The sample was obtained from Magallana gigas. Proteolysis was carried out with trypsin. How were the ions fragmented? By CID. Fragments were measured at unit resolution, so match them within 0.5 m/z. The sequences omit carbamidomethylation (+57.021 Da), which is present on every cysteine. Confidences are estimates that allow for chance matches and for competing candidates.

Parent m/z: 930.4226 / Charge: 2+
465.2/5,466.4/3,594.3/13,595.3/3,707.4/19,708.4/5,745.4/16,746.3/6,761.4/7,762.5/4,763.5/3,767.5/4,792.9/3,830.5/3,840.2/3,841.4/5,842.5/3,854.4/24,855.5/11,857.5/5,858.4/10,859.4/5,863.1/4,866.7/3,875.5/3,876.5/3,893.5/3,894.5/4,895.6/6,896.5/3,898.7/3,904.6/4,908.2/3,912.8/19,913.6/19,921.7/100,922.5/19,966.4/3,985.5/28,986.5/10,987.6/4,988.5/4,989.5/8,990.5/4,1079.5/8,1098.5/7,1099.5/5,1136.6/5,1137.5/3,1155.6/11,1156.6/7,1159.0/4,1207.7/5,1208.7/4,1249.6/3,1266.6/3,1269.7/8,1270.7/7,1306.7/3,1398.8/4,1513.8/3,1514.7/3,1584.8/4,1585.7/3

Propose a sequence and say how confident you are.
QFADENGLMFLECSAK
ID confidence: firm, 99%

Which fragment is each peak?
- precursor-H2O(2+), 921.7
- y8, 985.5
- y7, 854.4
- y6, 707.4
- b7-NH3, 745.4
- y5, 594.3
- y7+i, 855.5
- y10, 1155.6
- b8-NH3, 858.4
- y8+i, 986.5
- b9-NH3, 989.5
- y11, 1269.7
- y11+i, 1270.7
- y10+i, 1156.6
- y9, 1098.5
- b7-NH3+i, 746.3
- y4, 465.2
- y6+i, 708.4
- b10-NH3, 1136.6
- b8-NH3+i, 859.4
- y9+i, 1099.5
- y14, 1584.8
- y12, 1398.8
- b9-NH3+i, 990.5
- y14(2+), 792.9
- b11, 1266.6
- y5+i, 595.3
- y13+i, 1514.7
- b11-NH3, 1249.6
- b8, 875.5
- y13, 1513.8
- y14+i, 1585.7